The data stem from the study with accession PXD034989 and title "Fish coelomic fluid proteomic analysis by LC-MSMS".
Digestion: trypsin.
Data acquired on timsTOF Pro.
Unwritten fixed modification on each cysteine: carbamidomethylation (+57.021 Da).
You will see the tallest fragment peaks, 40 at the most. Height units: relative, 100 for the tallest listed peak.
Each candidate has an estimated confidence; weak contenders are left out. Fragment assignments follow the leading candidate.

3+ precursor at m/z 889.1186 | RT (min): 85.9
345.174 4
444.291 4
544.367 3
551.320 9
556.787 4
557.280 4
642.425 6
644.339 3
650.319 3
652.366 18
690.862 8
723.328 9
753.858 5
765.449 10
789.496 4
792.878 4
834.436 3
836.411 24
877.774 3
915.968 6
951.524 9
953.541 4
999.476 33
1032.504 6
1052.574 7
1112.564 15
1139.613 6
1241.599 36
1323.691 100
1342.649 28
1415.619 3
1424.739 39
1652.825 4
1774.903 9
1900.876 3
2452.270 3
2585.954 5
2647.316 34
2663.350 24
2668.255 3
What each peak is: y5 at 551.320; y6 at 652.366; y7 at 765.449; y8 at 951.524; y9 at 1052.574; y10 at 1139.613; y12 at 1323.691; y13 at 1424.739; b3 at 345.174; b7 at 723.328; b8 at 836.411; b9 at 999.476; b10 at 1112.564; b10²⁺ at 556.787; b11 at 1241.599; b12 at 1342.649; b17 at 1900.876
Top candidate: KTDGSYAIYLETPSSTWLTAYVAK, probability 99%
Modified residues: none
Molecular formula: C123H185N27O39
Calculated monoisotopic mass: 2664.3323 Da
Error: +0.6 ppm
Matched intensity: 70%
Backbone bonds with an ion: 13 of 23
Observed mass: 2664.334 Da
Residues whose order the peaks leave open: K1-D3, G4-A7, P13-S14, A20-K24